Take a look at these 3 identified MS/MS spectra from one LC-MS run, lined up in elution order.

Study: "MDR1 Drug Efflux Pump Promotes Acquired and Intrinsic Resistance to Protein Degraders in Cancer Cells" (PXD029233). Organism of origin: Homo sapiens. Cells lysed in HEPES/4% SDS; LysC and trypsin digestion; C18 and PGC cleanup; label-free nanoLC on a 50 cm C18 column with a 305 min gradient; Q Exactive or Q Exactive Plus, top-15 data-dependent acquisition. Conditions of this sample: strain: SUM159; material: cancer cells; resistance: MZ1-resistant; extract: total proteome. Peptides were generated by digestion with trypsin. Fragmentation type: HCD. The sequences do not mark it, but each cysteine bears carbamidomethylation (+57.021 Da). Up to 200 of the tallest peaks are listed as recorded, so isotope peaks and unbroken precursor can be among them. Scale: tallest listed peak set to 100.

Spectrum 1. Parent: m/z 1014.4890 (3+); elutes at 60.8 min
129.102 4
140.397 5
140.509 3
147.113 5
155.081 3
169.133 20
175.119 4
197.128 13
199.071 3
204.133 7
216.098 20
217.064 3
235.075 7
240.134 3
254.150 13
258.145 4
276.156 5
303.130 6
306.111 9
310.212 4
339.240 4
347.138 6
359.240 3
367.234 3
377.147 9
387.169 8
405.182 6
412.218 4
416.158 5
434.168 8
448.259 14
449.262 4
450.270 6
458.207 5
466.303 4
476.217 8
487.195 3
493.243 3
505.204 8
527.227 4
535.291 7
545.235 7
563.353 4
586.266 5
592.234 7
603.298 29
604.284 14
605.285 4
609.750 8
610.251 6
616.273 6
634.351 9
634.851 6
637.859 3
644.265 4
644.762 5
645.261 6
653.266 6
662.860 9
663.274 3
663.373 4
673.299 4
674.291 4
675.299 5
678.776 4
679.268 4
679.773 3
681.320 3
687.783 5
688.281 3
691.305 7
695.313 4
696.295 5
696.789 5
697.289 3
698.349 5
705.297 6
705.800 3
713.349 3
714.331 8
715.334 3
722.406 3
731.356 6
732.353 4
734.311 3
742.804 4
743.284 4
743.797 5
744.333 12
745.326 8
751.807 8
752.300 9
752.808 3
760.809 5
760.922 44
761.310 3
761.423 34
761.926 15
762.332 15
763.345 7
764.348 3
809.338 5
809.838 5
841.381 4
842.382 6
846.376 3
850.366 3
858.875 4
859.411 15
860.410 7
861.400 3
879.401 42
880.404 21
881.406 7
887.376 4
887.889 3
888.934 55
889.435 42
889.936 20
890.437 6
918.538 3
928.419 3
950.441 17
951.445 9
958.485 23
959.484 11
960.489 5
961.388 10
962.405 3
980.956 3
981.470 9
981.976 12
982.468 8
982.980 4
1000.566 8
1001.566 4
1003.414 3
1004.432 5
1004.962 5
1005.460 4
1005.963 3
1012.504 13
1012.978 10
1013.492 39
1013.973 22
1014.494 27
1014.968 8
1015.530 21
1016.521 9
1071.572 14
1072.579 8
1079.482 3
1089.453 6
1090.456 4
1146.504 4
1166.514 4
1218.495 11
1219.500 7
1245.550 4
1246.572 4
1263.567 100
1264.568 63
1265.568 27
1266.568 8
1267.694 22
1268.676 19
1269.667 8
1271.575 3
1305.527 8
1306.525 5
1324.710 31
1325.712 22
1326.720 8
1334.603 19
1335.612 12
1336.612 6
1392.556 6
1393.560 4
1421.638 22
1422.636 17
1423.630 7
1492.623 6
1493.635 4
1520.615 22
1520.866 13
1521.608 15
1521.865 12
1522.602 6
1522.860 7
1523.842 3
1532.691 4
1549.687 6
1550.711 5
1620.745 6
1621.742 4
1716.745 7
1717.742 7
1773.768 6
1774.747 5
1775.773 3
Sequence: SQSSERGNDQESSQPVGPVIVQQPTEEK as its M+1 isotope (99%)
Mods: none
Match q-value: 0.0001
Matched peaks: 129.102 [y1-H2O+] | 147.113 [y1+] | 199.071 [b2-NH3+] | 216.098 [b2+] | 254.150 [int. PVG] | 258.145 [y2-H2O+] | 276.156 [y2+] | 303.130 [b3+] | 310.212 [int. PVI] | 367.234 [int. GPVI] | 412.218 [int. SQPV] | 450.270 [int. PVGPV] | 545.235 [b10++] | 563.353 [int. PVGPVI] | 586.266 [y5-NH3+] | 603.298 [y5+] | 609.750 [b11++] | 610.251 [b11++ isotope] | 634.351 [y11++] | 634.851 [y11++ isotope] | 644.265 [b12-H2O++] | 644.762 [b12-NH3++] | 645.261 [b12-NH3++ isotope] | 653.266 [b12++] | 662.860 [y12++] | 675.299 [b6+] | 687.783 [b13-H2O++] | 688.281 [b13-H2O++ isotope] | 696.789 [b13++] | 697.289 [b13++ isotope] | 713.349 [y6-H2O+] | 714.331 [y6-NH3+] | 715.334 [y6-NH3+ isotope] | 731.356 [y6+] | 732.353 [y6+ isotope] | 751.807 [b14-H2O++] | 752.300 [b14-NH3++] | 752.808 [b14-NH3++ isotope] | 760.809 [b14++] | 760.922 [y14++] | 761.310 [b14++ isotope] | 761.423 [y14++ isotope] | 761.926 [y14++ 2nd isotope] | 809.338 [b15++] | 809.838 [b15++ isotope] | 842.382 [y7-NH3+] | 846.376 [b8+] | 850.366 [b16-NH3++] | 858.875 [b16++] | 859.411 [y7+] | 860.410 [y7+ isotope] | 887.376 [b17++] | 958.485 [y8+] | 959.484 [y8+ isotope] | 960.489 [y8+ 2nd isotope] | 961.388 [b9+] | 1071.572 [y9+] | 1072.579 [y9+ isotope] | 1089.453 [b10+] | 1090.456 [b10+ isotope] | 1218.495 [b11+] | 1219.500 [b11+ isotope] | 1267.694 [y11+] | 1305.527 [b12+] | 1306.525 [b12+ isotope] | 1324.710 [y12+] | 1325.712 [y12+ isotope] | 1326.720 [y12+ 2nd isotope] | 1392.556 [b13+] | 1393.560 [b13+ isotope] | 1492.623 [a14+] | 1493.635 [a14+ isotope] | 1520.615 [b14+] | 1521.608 [b14+ isotope] | 1522.602 [b14+ 2nd isotope] | 1716.745 [b16+] | 1717.742 [b16+ isotope] | 1773.768 [b17+]

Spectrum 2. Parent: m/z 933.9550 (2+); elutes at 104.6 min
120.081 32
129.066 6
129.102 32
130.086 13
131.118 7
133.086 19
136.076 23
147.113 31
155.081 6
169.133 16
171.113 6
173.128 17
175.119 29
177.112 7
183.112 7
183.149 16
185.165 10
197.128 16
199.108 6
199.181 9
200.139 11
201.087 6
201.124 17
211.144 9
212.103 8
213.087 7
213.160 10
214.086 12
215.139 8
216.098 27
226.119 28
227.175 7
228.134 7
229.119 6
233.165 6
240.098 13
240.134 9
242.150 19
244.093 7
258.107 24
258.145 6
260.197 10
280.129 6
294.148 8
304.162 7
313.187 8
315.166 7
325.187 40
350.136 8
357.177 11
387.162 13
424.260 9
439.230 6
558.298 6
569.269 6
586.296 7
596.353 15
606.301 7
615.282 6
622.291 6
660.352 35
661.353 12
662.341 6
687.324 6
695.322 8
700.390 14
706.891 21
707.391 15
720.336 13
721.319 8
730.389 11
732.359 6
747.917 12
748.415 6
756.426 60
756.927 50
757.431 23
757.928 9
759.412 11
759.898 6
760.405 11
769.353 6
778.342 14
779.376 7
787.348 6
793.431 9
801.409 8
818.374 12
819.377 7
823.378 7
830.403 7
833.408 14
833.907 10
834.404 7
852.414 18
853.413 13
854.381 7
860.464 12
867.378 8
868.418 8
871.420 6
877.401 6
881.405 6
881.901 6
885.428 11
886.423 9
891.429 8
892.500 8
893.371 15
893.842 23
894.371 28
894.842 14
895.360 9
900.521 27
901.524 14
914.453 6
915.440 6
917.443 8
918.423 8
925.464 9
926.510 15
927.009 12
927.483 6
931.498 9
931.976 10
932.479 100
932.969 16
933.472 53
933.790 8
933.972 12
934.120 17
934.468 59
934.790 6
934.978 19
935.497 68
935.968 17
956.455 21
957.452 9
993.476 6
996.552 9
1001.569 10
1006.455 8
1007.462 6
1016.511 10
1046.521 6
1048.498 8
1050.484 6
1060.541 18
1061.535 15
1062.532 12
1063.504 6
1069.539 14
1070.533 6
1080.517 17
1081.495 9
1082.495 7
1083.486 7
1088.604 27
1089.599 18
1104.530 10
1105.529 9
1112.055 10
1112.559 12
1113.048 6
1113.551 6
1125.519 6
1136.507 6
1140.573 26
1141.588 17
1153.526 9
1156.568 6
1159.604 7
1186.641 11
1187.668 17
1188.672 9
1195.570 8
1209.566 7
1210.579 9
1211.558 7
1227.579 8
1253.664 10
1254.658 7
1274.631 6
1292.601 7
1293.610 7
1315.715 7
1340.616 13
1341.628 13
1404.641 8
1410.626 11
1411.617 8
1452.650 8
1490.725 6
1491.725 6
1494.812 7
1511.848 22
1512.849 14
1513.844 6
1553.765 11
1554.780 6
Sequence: SSTVSEDVEATVPM(+15.99)LQR as its M+2 isotope (90%)
Mods: oxidation on M14
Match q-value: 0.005
Matched peaks: 175.119 [y1+] | 258.107 [b3-H2O+] | 357.177 [b4-H2O+] | 596.353 [y5-CH4SO+] | 660.352 [y5+] | 661.353 [y5+ isotope] | 759.412 [y6+] | 787.348 [b8-H2O+] | 860.464 [y7+] | 931.498 [y8+] | 1060.541 [y9+] | 1061.535 [y9+ isotope] | 1062.532 [y9+ 2nd isotope] | 1159.604 [y10+] | 1274.631 [y11+] | 1490.725 [y13+] | 1491.725 [y13+ isotope]

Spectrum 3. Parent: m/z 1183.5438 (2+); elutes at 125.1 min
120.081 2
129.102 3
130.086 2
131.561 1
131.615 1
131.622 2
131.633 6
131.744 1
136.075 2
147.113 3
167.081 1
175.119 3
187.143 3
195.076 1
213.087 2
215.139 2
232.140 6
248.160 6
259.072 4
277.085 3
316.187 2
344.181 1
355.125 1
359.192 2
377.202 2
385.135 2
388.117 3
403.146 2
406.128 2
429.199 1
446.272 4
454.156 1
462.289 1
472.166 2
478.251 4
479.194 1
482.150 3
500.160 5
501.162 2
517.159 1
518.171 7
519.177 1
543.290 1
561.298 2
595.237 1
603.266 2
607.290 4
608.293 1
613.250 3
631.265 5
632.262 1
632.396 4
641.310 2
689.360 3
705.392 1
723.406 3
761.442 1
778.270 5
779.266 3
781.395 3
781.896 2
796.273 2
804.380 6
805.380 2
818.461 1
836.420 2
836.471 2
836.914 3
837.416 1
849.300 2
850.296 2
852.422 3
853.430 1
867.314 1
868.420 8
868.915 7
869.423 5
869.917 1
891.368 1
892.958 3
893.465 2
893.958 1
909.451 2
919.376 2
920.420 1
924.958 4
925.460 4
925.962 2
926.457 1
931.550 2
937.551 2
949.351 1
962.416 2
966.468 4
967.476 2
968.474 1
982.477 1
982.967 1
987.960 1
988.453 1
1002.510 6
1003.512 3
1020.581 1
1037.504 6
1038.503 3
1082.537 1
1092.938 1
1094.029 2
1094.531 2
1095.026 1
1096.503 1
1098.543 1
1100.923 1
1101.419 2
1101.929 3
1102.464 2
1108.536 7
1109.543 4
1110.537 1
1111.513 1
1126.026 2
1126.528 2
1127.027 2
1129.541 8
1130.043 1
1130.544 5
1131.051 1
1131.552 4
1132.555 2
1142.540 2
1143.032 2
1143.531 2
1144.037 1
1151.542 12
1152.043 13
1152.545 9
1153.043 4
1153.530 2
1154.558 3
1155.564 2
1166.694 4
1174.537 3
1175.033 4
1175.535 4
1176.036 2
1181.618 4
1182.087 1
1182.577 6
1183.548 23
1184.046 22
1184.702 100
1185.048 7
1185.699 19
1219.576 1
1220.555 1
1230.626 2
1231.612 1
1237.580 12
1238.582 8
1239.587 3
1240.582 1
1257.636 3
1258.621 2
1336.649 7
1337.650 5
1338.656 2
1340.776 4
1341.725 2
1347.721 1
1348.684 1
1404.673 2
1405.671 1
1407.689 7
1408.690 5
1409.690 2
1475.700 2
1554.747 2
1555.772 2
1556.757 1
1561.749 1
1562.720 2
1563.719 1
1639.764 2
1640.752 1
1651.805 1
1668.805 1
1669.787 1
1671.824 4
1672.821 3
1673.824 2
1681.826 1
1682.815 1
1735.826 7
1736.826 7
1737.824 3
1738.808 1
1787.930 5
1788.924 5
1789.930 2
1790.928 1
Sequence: N(+0.98)GTEDLPYAM(+15.99)KPIDYYTETK (99%)
Mods: deamidation on N1 and oxidation on M10
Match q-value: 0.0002
Matched peaks: 129.102 [y1-H2O+] | 130.086 [y1-NH3+] | 136.075 [imm. Y] | 147.113 [y1+] | 248.160 [y2+] | 359.192 [y3-H2O+] | 377.202 [y3+] | 385.135 [b4-H2O+] | 403.146 [b4+] | 478.251 [y4+] | 479.194 [int. PYAM(+15.99)] | 500.160 [b5-H2O+] | 501.162 [b5-H2O+ isotope] | 518.171 [b5+] | 519.177 [b5+ isotope] | 603.266 [a6+] | 607.290 [int. PYAM(+15.99)K] | 608.293 [int. PYAM(+15.99)K isotope] | 613.250 [b6-H2O+] | 631.265 [b6+] | 641.310 [y5+] | 804.380 [y6+] | 805.380 [y6+ isotope] | 836.420 [y14-CH4SO++] | 868.420 [y14++] | 868.915 [y14++ isotope] | 869.423 [y14++ 2nd isotope] | 869.917 [y14++ 3rd isotope] | 891.368 [b8+] | 892.958 [y15-CH4SO++] | 893.465 [y15-CH4SO++ isotope] | 924.958 [y15++] | 925.460 [y15++ isotope] | 925.962 [y15++ 2nd isotope] | 926.457 [y15++ 3rd isotope] | 962.416 [b9+] | 982.477 [y16++] | 1094.029 [y19-CH4SO++] | 1094.531 [y19-CH4SO++ isotope] | 1095.026 [y19-CH4SO++ 2nd isotope] | 1126.026 [y19++] | 1126.528 [y19++ isotope] | 1127.027 [y19++ 2nd isotope] | 1129.541 [y9+] | 1130.544 [y9+ isotope] | 1131.552 [y9+ 2nd isotope] | 1132.555 [y9+ 3rd isotope] | 1151.542 [p-CH4SO++] | 1152.043 [p-CH4SO++ isotope] | 1152.545 [p-CH4SO++ 2nd isotope] | 1153.043 [p-CH4SO++ 3rd isotope] | 1174.537 [p-H2O++] | 1175.033 [p-H2O++ isotope] | 1175.535 [p-H2O++ 2nd isotope] | 1176.036 [p-H2O++ 3rd isotope] | 1183.548 [p++] | 1184.046 [p++ isotope] | 1257.636 [y10+] | 1404.673 [y11+] | 1405.671 [y11+ isotope] | 1475.700 [y12+] | 1562.720 [b14+] | 1563.719 [b14+ isotope] | 1671.824 [y14-CH4SO+] | 1672.821 [y14-CH4SO+ isotope] | 1673.824 [y14-CH4SO+ 2nd isotope] | 1735.826 [y14+] | 1736.826 [y14+ isotope] | 1737.824 [y14+ 2nd isotope]